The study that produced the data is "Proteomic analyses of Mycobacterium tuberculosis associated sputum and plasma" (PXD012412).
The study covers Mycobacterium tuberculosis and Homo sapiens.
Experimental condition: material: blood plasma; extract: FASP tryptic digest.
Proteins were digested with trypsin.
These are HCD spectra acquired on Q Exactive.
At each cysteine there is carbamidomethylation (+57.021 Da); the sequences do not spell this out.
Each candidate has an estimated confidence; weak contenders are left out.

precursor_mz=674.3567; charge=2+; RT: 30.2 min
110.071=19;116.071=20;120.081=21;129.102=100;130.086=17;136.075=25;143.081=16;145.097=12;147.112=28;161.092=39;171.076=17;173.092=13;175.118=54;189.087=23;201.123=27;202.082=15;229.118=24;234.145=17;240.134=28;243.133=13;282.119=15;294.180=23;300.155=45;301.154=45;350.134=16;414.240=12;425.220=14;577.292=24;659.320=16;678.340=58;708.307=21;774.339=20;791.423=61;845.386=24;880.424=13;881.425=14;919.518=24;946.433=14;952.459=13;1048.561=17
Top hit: ADLEKLTSLSDR
Certainty: 99%
Mods: none
Elemental formula: C56H98N16O22
Backbone bonds with an ion: 6 of 11
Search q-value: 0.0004
Observed mass: 1346.699 Da
Order not shown by the fragments: A1-L3, S8-D11
Ion assignments: 791.423 is y7 | 678.340 is y6 | 175.118 is y1 | 300.155 is b3 | 919.518 is y8 | 577.292 is y5 | 1048.561 is y9